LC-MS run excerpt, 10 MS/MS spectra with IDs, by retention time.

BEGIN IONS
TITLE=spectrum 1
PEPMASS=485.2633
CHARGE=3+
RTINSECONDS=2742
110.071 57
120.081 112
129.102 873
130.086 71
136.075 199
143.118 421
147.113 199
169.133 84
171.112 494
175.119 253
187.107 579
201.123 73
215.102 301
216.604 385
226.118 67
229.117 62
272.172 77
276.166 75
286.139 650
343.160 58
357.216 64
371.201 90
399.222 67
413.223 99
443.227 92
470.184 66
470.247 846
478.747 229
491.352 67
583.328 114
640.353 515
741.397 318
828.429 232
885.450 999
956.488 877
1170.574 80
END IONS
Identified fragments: y_1 +R = 175.119; y_2 +T = 276.166; y_3 +H = 413.223; y_4 +G = 470.247; y_5 +I = 583.328; y_6 +G = 640.353; y_7 +T = 741.397; y_7++ = 371.201; y_8 +S = 828.429; y_9 +G = 885.450; y_9++ = 443.227; y_10 +A = 956.488; y_10++ = 478.747; y_12 +DV = 1170.574; b_2 +IG = 171.112; b_4 +ID = 399.222; a_2 = 143.118; int DV-CO = 187.107; int ID-CO = 201.123; int DV = 215.102; int ID = 229.117; int GID = 286.139; int DVAG = 343.160; immonium H = 110.071
Best hit: IGIDVAGSTGIGHTR
Assignment confidence: confident, 99%
Could also be: n/a
Mods: none
Calculated monoisotopic mass: 1452.7685 Da
Precursor neutral mass: 1452.768 Da
Residues whose order the peaks leave open: I1-G2

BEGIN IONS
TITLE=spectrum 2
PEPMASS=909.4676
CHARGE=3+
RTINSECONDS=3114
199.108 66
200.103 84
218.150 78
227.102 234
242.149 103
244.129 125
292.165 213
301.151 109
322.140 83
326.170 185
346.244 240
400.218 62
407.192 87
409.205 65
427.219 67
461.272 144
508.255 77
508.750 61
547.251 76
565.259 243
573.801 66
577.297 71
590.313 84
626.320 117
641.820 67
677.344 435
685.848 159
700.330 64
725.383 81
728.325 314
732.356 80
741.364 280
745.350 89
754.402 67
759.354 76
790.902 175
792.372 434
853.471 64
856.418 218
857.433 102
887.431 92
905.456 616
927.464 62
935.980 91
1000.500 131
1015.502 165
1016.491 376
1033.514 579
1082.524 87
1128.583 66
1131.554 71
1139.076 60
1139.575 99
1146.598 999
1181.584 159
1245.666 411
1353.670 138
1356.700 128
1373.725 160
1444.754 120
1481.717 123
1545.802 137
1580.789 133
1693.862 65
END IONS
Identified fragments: y_2 +AK = 218.150; y_3 +K = 346.244; y_4 +D = 461.272; y_5 +E = 590.313; y_6 +S = 677.344; y_7 +D = 792.372; y_8 +L = 905.456; y_9 +Q = 1033.514; y_10 +I = 1146.598; y_10++ = 573.801; y_11 +V = 1245.666; y_12 +Q = 1373.725; y_13 +A = 1444.754; y_14 +T = 1545.802; y_17++ +PEV = 935.980; y_20++ +DYK = 1139.076; b_3 +SAY = 322.140; b_5 +KD = 565.259; b_6 +Y = 728.325; b_7 +K = 856.418; b_9 +PE = 1082.524; b_10 +V = 1181.584; b_11++ +T = 641.820; b_12 +A = 1353.670; b_13 +Q = 1481.717; b_13++ = 741.364; b_14 +V = 1580.789; b_14++ = 790.902; b_15 +I = 1693.862; y_9-H2O = 1015.502; y_9-NH3 = 1016.491; y_9-H2O++ = 508.255; y_9-NH3++ = 508.750; y_10-H2O = 1128.583; y_12-NH3 = 1356.700; y_17-NH3++ = 927.464; b_5-H2O = 547.251; b_13-H2O++ = 732.356; a_6 = 700.330; int PE-CO = 199.108; int AQ = 200.103; int PE = 227.102; int IQ = 242.149; int KD = 244.129; int YK = 292.165; int TAQ = 301.151; int PEV = 326.170; int VTAQ = 400.218; int YKD = 407.192; int PEVT = 427.219; y_20++ M+1 = 1139.575
Best hit: SAYKDYKPEVTAQVIQLDSEDKAK
Assignment confidence: confident, 99%
Could also be: n/a
Mods: none
Calculated monoisotopic mass: 2725.3810 Da
Precursor neutral mass: 2725.381 Da
Residues whose order the peaks leave open: S1-Y3, P8-E9, A23-K24

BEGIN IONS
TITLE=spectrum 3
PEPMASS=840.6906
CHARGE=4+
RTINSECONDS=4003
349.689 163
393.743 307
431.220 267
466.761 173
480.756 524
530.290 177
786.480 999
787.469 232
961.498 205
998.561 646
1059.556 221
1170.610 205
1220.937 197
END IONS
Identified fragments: y_7 = 786.480; y_7++ = 393.743; y_9 +PD = 998.561; y_11 +GD = 1170.610; b_5++ = 349.689; b_6++ +Y = 431.220; b_7++ +V = 480.756; b_8 +V = 1059.556; b_8++ = 530.290
Best hit: RLQHYYVVYGSQNNQLIIGDPDPSVKVTR
Assignment confidence: fairly confident, 90%
Could also be: n/a
Mods: none
Calculated monoisotopic mass: 3358.7422 Da
Precursor neutral mass: 3358.733 Da
Residues whose order the peaks leave open: R1-Y5, Y9-I18, G19-D20, P21-D22, P23-R29

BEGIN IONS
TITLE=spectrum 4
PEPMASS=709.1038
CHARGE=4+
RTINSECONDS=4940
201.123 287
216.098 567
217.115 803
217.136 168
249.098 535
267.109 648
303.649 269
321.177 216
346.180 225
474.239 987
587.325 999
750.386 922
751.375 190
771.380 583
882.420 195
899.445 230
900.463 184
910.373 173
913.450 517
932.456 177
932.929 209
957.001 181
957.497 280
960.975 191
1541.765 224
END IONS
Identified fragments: y_3 +NGR = 346.180; y_4 +Q = 474.239; y_5 +L = 587.325; y_6 +Y = 750.386; y_7 +Y = 913.450; y_14++ = 900.463; y_15++ +L = 957.001; b_2 +EH = 267.109; b_16++ = 960.975; b_2-H2O = 249.098; int SQ = 216.098; y_15++ M+1 = 957.497
Best hit: EHPVENSQLQNDRLFLYYLQNGR
Assignment confidence: fairly confident, 90%
Could also be: n/a
Mods: none
Calculated monoisotopic mass: 2832.3943 Da
Precursor neutral mass: 2832.386 Da
Residues whose order the peaks leave open: E1-H2, P3-Q8, Q10-L16, N21-R23

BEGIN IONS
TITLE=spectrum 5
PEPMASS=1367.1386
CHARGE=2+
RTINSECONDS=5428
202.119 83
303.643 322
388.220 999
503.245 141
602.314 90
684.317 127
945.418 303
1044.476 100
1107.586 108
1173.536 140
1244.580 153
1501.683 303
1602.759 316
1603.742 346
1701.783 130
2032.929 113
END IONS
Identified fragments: y_4 = 388.220; y_5 +D = 503.245; y_6 +V = 602.314; y_9 +NND = 945.418; y_10 +V = 1044.476; y_11 +E = 1173.536; y_12 +A = 1244.580; y_15 +GTV = 1501.683; y_16 +T = 1602.759; b_7-H2O = 684.317
Best hit: ALDDTSVNSEVTGTVAEVNNDVDPSGK
Assignment confidence: fairly confident, 90%
Could also be: n/a
Mods: none
Calculated monoisotopic mass: 2732.2624 Da
Precursor neutral mass: 2732.263 Da
Residues whose order the peaks leave open: A1-V11, G13-V15, N19-D21, P24-K27

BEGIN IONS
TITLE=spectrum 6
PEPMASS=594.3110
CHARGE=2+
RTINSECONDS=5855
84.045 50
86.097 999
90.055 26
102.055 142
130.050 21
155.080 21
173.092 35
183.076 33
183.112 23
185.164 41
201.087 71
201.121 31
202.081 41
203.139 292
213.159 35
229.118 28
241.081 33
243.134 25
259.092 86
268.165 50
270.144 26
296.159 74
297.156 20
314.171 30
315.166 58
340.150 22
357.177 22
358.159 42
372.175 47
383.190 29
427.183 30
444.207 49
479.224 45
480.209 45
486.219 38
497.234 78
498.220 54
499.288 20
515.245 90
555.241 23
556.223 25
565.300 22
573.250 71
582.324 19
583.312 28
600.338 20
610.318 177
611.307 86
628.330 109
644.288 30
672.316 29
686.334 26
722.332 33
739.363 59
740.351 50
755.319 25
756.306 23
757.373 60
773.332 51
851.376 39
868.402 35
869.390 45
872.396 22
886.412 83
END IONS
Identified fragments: y_1 +A = 90.055; y_2 +L = 203.139; b_2 +EA = 201.087; b_3 +I = 314.171; b_5 +SN = 515.245; b_6 +I = 628.330; b_7 +E = 757.373; b_8 +E = 886.412; b_2-H2O = 183.076; b_3-H2O = 296.159; b_4-H2O = 383.190; b_5-H2O = 497.234; b_5-NH3 = 498.220; b_6-H2O = 610.318; b_6-NH3 = 611.307; b_7-H2O = 739.363; b_7-NH3 = 740.351; b_8-H2O = 868.402; b_8-NH3 = 869.390; a_1 = 102.055; a_2 = 173.092; a_6 = 600.338; int VL-CO = 185.164; int SN = 202.081; int VL = 213.159; int EV = 229.118; int EE-H2O = 241.081; int IE = 243.134; int EE = 259.092; int ISN-H2O = 297.156; int ISN = 315.166; int EEV-H2O = 340.150; int NIE = 357.177; int EEV = 358.159; int IEE = 372.175; int SNIE = 444.207; int NIEE = 486.219; immonium E-H2O = 84.045; immonium L/I = 86.097
Best hit: EAISNIEEVLA
Assignment confidence: confident, 99%
Could also be: n/a
Mods: none
Calculated monoisotopic mass: 1186.6081 Da
Precursor neutral mass: 1186.607 Da
Residues whose order the peaks leave open: E1-A2, S4-N5

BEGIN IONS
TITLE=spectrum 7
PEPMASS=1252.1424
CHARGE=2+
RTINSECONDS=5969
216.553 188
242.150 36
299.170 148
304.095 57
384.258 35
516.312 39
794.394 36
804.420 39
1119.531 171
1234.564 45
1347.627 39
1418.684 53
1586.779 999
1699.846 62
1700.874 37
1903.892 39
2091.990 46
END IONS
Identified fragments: y_4 = 516.312; y_6 +YD = 794.394; y_9 +THS = 1119.531; y_10 +D = 1234.564; y_12 +AL = 1418.684; y_14 +PA = 1586.779; y_15 +I = 1699.846; b_2 +IQ = 242.150; b_3 +G = 299.170; b_8 = 804.420
Best hit: IQGISTGFIPAALDTHSYDEVIR
Assignment confidence: fairly confident, 90%
Could also be: n/a
Mods: none
Calculated monoisotopic mass: 2502.2755 Da
Precursor neutral mass: 2502.270 Da
Residues whose order the peaks leave open: I1-Q2, I4-F8, P10-A11, A12-L13, T15-S17, Y18-D19, E20-R23

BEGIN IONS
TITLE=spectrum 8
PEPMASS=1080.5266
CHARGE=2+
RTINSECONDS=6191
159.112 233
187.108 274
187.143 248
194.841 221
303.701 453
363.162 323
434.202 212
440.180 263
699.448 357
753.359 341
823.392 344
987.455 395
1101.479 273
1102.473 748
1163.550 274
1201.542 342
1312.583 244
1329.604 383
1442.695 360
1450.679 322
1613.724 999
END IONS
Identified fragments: y_10 = 1163.550; y_12 +TW = 1450.679; y_13 +Y = 1613.724; b_3 +YQA = 363.162; b_4 +A = 434.202
Best hit: YQAAIYTWFATANHAFER
Assignment confidence: fairly confident, 90%
Could also be: n/a
Mods: none
Calculated monoisotopic mass: 2159.0225 Da
Precursor neutral mass: 2159.039 Da
Residues whose order the peaks leave open: Y1-A3, T7-W8, F9-R18

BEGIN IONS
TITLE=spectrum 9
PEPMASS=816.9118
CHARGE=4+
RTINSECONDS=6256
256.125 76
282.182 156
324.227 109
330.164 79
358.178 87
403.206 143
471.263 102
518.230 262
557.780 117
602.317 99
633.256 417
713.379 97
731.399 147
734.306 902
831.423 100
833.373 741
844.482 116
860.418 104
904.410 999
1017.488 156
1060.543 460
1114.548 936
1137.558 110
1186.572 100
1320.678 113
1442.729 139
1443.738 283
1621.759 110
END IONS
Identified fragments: y_3 +NNR = 403.206; y_4 +D = 518.230; y_5 +D = 633.256; y_6 +T = 734.306; y_7 +V = 833.373; y_8 +A = 904.410; y_9 +I = 1017.488; y_10 +P = 1114.548; y_10++ = 557.780; y_15 = 1621.759; b_7 = 731.399; b_8 +I = 844.482; b_10 +TD = 1060.543; b_12 +IM[+15.9949] = 1320.678; b_7-H2O = 713.379; int API = 282.182; int PLI = 324.227; int ITD = 330.164; int IM[+15.9949]P = 358.178; int IM[+15.9949]PL = 471.263; int PLIYD = 602.317
Best hit: TVSKDTVITDIM[+15.9949]PLIYDSAAPIAVTDDNNR
Assignment confidence: fairly confident, 90%
Could also be: n/a
Mods: oxidation on M12
Calculated monoisotopic mass: 3263.6231 Da
Precursor neutral mass: 3263.618 Da
Residues whose order the peaks leave open: T1-V7, T9-D10, I11-M12, P13-I15, Y16-A20, N28-R30

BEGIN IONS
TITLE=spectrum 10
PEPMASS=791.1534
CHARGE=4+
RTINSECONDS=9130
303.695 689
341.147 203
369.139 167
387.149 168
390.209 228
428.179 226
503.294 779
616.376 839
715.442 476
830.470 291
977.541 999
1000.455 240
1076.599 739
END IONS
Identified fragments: y_3 +SQR = 390.209; y_4 +I = 503.294; y_5 +I = 616.376; y_6 +V = 715.442; y_7 +D = 830.470; y_8 +F = 977.541; y_9 +V = 1076.599; b_4 = 387.149; b_10 = 1000.455; b_4-H2O = 369.139; int EPN = 341.147; int PNES = 428.179
Best hit: EAGEVTLNDAIFGIEPNESVVFDVIISQR
Assignment confidence: fairly confident, 90%
Could also be: n/a
Mods: none
Calculated monoisotopic mass: 3160.5928 Da
Precursor neutral mass: 3160.584 Da
Residues whose order the peaks leave open: E1-E4, V5-A10, I11-V20, S27-R29

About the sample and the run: Sample source (organism): Streptococcus mutans serotype C. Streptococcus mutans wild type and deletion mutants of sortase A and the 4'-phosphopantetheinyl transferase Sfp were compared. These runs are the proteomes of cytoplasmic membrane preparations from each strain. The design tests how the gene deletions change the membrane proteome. The digest was prepared with trypsin. The measurements were made on Q Exactive HF.